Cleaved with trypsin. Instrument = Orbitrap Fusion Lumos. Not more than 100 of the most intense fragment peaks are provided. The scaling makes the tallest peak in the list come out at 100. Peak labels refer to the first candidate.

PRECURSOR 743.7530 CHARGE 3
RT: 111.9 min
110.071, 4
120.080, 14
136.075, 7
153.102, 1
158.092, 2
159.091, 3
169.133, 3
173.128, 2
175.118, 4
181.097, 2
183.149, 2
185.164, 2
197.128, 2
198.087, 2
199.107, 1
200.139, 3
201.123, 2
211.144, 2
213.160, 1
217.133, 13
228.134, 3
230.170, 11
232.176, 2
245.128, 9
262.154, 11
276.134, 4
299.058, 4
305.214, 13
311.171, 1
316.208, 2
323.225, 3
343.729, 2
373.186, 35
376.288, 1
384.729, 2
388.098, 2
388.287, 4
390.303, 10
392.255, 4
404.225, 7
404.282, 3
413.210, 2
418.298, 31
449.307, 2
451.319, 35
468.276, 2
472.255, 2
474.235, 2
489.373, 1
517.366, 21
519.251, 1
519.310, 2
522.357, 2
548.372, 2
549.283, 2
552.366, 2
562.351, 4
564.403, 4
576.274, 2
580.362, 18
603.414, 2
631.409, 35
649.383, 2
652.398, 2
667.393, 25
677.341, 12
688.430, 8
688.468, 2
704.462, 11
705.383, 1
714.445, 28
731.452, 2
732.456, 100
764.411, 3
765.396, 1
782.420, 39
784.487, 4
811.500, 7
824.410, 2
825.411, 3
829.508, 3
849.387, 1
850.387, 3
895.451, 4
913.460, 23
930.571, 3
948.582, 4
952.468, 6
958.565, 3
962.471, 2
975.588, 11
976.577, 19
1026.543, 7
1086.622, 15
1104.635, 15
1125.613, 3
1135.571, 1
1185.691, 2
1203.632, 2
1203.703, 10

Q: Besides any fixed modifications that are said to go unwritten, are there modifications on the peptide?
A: Yes, the peptide has a TMTpro tag on the N-terminus, deamidation on N11 and a TMTpro tag on K14.

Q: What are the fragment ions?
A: 451.319 (y1 +K(tmtpro)) | 580.362 (y2 +E) | 667.393 (y3 +S) | 782.420 (y4 +N(deam)) | 913.460 (y5 +M) | 1026.543 (y6 +L) | 1125.613 (y7 +V) | 418.298 (b1 +(tmtpro)-I) | 517.366 (b2 +V) | 631.409 (b3 +N) | 732.456 (b4 +T) | 829.508 (b5 +P) | 976.577 (b6 +F) | 1104.635 (b7 +Q) | 1203.703 (b8 +V) | 562.351 (y2-H2O) | 649.383 (y3-H2O) | 764.411 (y4-H2O) | 765.396 (y4-NH3) | 895.451 (y5-H2O) | 714.445 (b4-H2O) | 811.500 (b5-H2O) | 958.565 (b6-H2O) | 1086.622 (b7-H2O) | 1185.691 (b8-H2O) | 390.303 (a1) | 489.373 (a2) | 603.414 (a3) | 704.462 (a4) | 948.582 (a6) | 181.097 (internal-TP-H2O) | 185.164 (internal-VL-CO) | 199.107 (internal-TP) | 200.139 (internal-QV-CO) | 213.160 (internal-VL) | 217.133 (internal-PF-CO) | 228.134 (internal-QV) | 245.128 (internal-PF) | 276.134 (internal-FQ) | 373.186 (internal-PFQ) | 472.255 (internal-PFQV) | 474.235 (internal-TPFQ) | 120.080 (imm(F)) | 305.214 (intact tag)

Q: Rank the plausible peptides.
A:
#1 (tmtpro)-IVNTPFQVLMN(deam)SEK(tmtpro) - 99%